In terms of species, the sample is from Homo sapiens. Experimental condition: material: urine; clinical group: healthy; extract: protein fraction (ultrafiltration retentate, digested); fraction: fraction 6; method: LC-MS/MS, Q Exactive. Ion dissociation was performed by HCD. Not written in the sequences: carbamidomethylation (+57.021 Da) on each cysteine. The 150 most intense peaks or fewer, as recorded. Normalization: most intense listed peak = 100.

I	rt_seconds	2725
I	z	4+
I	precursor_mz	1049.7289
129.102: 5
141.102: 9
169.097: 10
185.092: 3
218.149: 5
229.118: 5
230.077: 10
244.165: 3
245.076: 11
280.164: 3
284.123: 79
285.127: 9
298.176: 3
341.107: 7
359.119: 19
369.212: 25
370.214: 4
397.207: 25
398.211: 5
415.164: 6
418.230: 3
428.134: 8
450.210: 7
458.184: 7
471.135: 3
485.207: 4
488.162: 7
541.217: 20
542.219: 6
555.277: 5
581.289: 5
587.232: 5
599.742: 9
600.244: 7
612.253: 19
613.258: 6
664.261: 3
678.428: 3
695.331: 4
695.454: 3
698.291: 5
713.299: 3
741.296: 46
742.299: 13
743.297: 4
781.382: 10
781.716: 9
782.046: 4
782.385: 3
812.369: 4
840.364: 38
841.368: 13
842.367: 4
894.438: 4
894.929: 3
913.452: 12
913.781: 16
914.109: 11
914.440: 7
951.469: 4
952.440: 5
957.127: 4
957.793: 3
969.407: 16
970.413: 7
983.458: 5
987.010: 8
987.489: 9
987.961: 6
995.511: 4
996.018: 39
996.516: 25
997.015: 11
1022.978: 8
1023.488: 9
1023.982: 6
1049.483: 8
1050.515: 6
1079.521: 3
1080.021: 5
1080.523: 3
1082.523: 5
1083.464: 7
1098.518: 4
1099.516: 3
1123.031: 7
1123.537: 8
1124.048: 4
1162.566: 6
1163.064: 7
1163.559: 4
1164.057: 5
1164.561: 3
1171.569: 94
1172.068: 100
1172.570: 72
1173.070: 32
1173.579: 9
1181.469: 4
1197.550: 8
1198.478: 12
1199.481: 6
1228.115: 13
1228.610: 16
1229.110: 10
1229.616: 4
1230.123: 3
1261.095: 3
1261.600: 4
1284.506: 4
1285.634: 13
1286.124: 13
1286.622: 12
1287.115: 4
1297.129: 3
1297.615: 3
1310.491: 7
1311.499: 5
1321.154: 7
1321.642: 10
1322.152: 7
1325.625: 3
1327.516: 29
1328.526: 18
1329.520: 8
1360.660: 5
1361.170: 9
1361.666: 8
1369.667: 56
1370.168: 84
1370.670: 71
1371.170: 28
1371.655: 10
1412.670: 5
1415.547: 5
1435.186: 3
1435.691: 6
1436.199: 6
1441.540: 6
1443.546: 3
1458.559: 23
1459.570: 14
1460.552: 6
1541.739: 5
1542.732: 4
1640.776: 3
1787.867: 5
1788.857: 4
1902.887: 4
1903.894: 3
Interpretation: (carb)-SHCIAEVENDEMPADLPSLAADFVESKDVCKNYAEAK, 99%
Modifications: carbamylation on the N-terminus
Elemental formula: C177H275N47O65S3
Monoisotopic mass: 4194.8820 Da
Mass error: +1.1 ppm
Cleavages seen: 29 of 36
Source protein: Albumin (ALB, P02768)
Location: 311-347
Protein's organism: Homo sapiens
Measured neutral mass: 4194.886 Da
Fragment annotation:
m/z 218.149: y2
m/z 418.230: y4
m/z 581.289: y5
m/z 695.331: y6
m/z 983.458: y8
m/z 1082.523: y9
m/z 1197.550: y10
m/z 1412.670: y12
m/z 1541.739: y13
m/z 1640.776: y14
m/z 1787.867: y15
m/z 894.438: y15(2+)
m/z 1902.887: y16
m/z 1022.978: y18(2+)
m/z 1079.521: y19(2+)
m/z 1123.031: y20(2+)
m/z 1171.569: y21(2+)
m/z 781.382: y21(3+)
m/z 1228.115: y22(2+)
m/z 1285.634: y23(2+)
m/z 1321.154: y24(2+)
m/z 1369.667: y25(2+)
m/z 913.452: y25(3+)
m/z 1435.186: y26(2+)
m/z 957.127: y26(3+)
m/z 428.134: b3
m/z 541.217: b4
m/z 612.253: b5
m/z 741.296: b6
m/z 840.364: b7
m/z 969.407: b8
m/z 485.207: b8(2+)
m/z 1083.464: b9
m/z 1198.478: b10
m/z 599.742: b10(2+)
m/z 1327.516: b11
m/z 664.261: b11(2+)
m/z 1458.559: b12
m/z 129.102: y1-H2O
m/z 1162.566: y21-H2O(2+)
m/z 1360.660: y25-H2O(2+)
m/z 1181.469: b10-NH3
m/z 1310.491: b11-NH3
m/z 1441.540: b12-NH3
m/z 713.299: a6
m/z 812.369: a7
m/z 141.102: internal-PA-CO
m/z 169.097: internal-PA
m/z 185.092: internal-PS
m/z 229.118: internal-EV
m/z 230.077: internal-ND
m/z 245.076: internal-DE
m/z 280.164: internal-LPS-H2O
m/z 284.123: internal-PAD
m/z 298.176: internal-LPS
m/z 341.107: internal-END-H2O
m/z 359.119: internal-END
m/z 369.212: internal-PSLA
m/z 397.207: internal-PADL
m/z 415.164: internal-MPAD
m/z 458.184: internal-VEND
m/z 488.162: internal-ENDE
m/z 555.277: internal-PSLAAD
m/z 285.127: internal-PAD iso1
m/z 370.214: internal-PSLA iso1
m/z 398.211: internal-PADL iso1
m/z 542.219: b4 iso1
m/z 600.244: b10(2+) iso1
m/z 613.258: b5 iso1
m/z 742.299: b6 iso1
m/z 743.297: b6 iso2
m/z 781.716: y21(3+) iso1
m/z 782.046: y21(3+) iso2
m/z 782.385: y21(3+) iso3
m/z 841.368: b7 iso1
m/z 842.367: b7 iso2
m/z 913.781: y25(3+) iso1
m/z 914.109: y25(3+) iso2
m/z 914.440: y25(3+) iso3
m/z 970.413: b8 iso1
m/z 1023.488: y18(2+) iso1
m/z 1023.982: y18(2+) iso2
m/z 1080.021: y19(2+) iso1
m/z 1080.523: y19(2+) iso2
m/z 1123.537: y20(2+) iso1
m/z 1124.048: y20(2+) iso2
m/z 1163.064: y21-H2O(2+) iso1
m/z 1163.559: y21-H2O(2+) iso2
m/z 1164.057: y21-H2O(2+) iso3
m/z 1172.068: y21(2+) iso1
m/z 1172.570: y21(2+) iso2
m/z 1173.070: y21(2+) iso3
m/z 1199.481: b10 iso1
m/z 1228.610: y22(2+) iso1
m/z 1229.110: y22(2+) iso2
m/z 1229.616: y22(2+) iso3
m/z 1311.499: b11-NH3 iso1
m/z 1328.526: b11 iso1
m/z 1329.520: b11 iso2
m/z 1361.170: y25-H2O(2+) iso1
m/z 1361.666: y25-H2O(2+) iso2
m/z 1370.168: y25(2+) iso1
m/z 1370.670: y25(2+) iso2
m/z 1371.170: y25(2+) iso3
m/z 1435.691: y26(2+) iso1
m/z 1436.199: y26(2+) iso2
m/z 1459.570: b12 iso1
m/z 1542.732: y13 iso1
m/z 1788.857: y15 iso1
m/z 1903.894: y16 iso1